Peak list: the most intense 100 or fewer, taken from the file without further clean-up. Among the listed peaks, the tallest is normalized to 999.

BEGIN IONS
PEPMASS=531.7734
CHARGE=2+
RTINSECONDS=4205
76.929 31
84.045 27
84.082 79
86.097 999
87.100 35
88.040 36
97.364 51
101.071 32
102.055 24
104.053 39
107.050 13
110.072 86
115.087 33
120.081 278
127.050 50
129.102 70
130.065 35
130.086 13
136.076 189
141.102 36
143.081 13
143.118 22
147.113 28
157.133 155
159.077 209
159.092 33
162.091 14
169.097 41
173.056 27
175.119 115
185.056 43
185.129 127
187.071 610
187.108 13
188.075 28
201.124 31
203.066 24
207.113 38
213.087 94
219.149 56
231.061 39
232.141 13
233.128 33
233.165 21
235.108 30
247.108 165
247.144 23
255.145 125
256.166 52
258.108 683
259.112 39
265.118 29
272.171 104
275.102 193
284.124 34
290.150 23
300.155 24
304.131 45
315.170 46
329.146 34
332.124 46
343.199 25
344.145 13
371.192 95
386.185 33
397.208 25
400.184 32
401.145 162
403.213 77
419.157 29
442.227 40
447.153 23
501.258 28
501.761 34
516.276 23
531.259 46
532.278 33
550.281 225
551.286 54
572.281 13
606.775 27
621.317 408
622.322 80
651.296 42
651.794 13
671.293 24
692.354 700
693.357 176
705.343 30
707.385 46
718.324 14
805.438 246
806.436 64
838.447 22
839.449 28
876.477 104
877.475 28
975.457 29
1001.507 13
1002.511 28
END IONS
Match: DAALAAFMPR (99%)
Modified residues: none
Formula: C47H75N13O13S
Calculated mass: 1061.5328 Da
Precursor error: -0.5 ppm
Bonds covered: 8 of 9
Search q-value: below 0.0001
Protein match: Transcriptional regulator, MarR family (Pden_2588, A1B581)
Position in protein: 119-128
Protein's organism: Paracoccus denitrificans
Precursor neutral mass: 1061.532 Da
Residues whose order the peaks leave open: D1-A2
Fragment annotation: y1 at 175.119, y2 at 272.171, y3 at 403.213, y4 at 550.281, y5 at 621.317, y6 at 692.354, y7 at 805.438, y8 at 876.477, b2 at 187.071, b3 at 258.108, b4 at 371.192, b5 at 442.227, y2-17 at 255.145, y3-17 at 386.185, a1 at 88.040, a2 at 159.077, a4 at 343.199, internal-AA-28 at 115.087, internal-AA at 143.081, internal-AL-28 at 157.133, internal-AL at 185.129, internal-AAL at 256.166, internal-AAF at 290.150, L/I immonium at 86.097, M immonium at 104.053, F immonium at 120.081, L/I immonium M+1 at 87.100, b2 M+1 at 188.075, b3 M+1 at 259.112, y4 M+1 at 551.286, y5 M+1 at 622.322, y6 M+1 at 693.357, y7 M+1 at 806.436, y8 M+1 at 877.475

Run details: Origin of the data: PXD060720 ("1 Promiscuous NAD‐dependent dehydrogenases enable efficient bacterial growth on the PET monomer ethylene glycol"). The analysed material came from Paracoccus denitrificans SD1. Sample details: material: cells. The sample was digested using trypsin. The peptide ions were fragmented by HCD; the mass spectrometer was Orbitrap Exploris 480.